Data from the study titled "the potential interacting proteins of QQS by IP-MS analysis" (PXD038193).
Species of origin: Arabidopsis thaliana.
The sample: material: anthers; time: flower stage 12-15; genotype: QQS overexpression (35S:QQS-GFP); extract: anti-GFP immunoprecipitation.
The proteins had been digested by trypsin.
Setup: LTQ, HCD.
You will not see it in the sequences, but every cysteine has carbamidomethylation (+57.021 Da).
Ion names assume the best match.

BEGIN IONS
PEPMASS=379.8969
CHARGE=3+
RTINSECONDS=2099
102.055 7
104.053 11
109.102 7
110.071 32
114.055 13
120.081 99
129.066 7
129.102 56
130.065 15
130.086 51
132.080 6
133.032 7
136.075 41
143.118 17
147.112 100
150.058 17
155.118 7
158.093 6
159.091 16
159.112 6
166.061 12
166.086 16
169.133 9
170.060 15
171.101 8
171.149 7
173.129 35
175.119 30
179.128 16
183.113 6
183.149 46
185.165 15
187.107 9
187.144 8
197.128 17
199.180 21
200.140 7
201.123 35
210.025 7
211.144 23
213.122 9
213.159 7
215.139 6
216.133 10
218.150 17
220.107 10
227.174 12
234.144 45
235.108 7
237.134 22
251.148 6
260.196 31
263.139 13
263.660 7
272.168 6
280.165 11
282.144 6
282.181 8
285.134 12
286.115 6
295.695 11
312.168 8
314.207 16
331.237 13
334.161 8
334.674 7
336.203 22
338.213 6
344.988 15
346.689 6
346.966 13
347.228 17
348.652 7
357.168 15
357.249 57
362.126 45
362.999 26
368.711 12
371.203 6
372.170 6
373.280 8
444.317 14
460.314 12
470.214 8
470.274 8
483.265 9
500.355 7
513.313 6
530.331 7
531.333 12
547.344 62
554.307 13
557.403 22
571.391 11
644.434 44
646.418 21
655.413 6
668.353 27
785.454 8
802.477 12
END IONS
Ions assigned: y1 +K (147.112), y2 +I (260.196), y3 +P (357.249), y3(2+) (179.128), y6 +ANL (655.413), y7 +F (802.477), y8(2+) +H (470.274), b3 +VVH (336.203), b4 +F (483.265), b5 +A (554.307), b6 +N (668.353), y1-H2O (129.102), y1-NH3 (130.086), y7-NH3 (785.454), a2 (171.149), int(HFAN) (470.214), immonium H (110.071), immonium F (120.081)
Rank 1: VVHFANLPIK
Conf.: 99%
Other candidates: none
Modifications: none
Formula: C55H88N14O12
Precursor mass error: -1.5 ppm
Intensity explained: 32%
Cleavages seen: 8 of 9
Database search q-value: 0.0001
Observed mass: 1136.669 Da
Residues the ladder does not order: none